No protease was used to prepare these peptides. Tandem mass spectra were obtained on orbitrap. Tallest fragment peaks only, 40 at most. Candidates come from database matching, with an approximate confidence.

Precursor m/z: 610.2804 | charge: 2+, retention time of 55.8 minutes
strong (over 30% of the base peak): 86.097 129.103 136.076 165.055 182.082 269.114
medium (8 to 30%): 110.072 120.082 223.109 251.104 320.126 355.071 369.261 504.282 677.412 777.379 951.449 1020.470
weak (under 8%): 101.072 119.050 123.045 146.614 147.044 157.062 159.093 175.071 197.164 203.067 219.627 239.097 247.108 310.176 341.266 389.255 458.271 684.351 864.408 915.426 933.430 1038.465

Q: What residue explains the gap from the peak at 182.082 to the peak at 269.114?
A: Spacing 87.032 -> serine (S), residue mass 87.032.

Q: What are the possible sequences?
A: KLFDASDSSSY
Match probability: 99%
Runners-up: none found

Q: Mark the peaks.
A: immonium L/I (86.097) | immonium F (120.082) | immonium Y (136.076) | SS-H2O internal (157.062) | SS internal (175.071) | y1 (182.082) | SD internal (203.067) | y2-H2O (251.104) | y2 (269.114) | b3 (389.255) | b4 (504.282) | b7 (777.379) | b8 (864.408) | b9-H2O (933.430) | b9 (951.449) | b10-H2O (1020.470) | b10 (1038.465)

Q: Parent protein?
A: Renin (REN, P00797), residues 128 to 138.